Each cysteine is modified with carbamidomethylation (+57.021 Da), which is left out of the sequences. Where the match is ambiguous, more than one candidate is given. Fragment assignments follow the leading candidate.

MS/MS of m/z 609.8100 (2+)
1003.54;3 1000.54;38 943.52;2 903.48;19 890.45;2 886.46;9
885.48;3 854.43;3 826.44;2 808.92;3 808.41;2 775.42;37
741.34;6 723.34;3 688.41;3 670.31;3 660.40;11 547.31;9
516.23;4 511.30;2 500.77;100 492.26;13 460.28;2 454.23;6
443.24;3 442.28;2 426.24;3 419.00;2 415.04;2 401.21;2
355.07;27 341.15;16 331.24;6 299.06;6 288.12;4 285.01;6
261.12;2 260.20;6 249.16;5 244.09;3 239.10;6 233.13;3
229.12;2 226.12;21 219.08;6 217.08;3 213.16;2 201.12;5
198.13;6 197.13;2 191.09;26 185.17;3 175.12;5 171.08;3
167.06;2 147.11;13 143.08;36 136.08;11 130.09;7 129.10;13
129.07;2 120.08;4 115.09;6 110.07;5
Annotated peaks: {"129.10": "y1-H2O+", "130.09": "y1-NH3+", "147.11": "y1+", "191.09": "a2+", "198.13": "PQ-CO internal", "201.12": "LS internal", "217.08": "SE internal", "219.08": "b2+", "226.12": "PQ internal", "229.12": "DL internal", "244.09": "QD internal", "260.20": "y2+", "288.12": "SEA internal", "331.24": "y3+", "341.15": "PQD internal", "401.21": "LSEA internal", "443.24": "y8-H2O++", "454.23": "PQDL internal", "460.28": "y4+", "492.26": "y9-NH3++", "500.77": "y9++", "547.31": "y5+", "660.40": "y6+", "670.31": "PQDLSE internal", "775.42": "y7+", "885.48": "y8-H2O+", "886.46": "y8-NH3+", "903.48": "y8+", "1000.54": "y9+"}
Assignment: SMPQDLSEALK, firm
Mods: none; Monoisotopic mass: 1217.5962 Da; Precursor mass error: +7.6 ppm; Protein: Heme oxygenase 1 (HMOX1, P09601); Location: 8-18; Species: Homo sapiens; Measured neutral mass: 1217.605 Da

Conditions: Sample source (organism): Homo sapiens. The spectra were recorded with HCD fragmentation.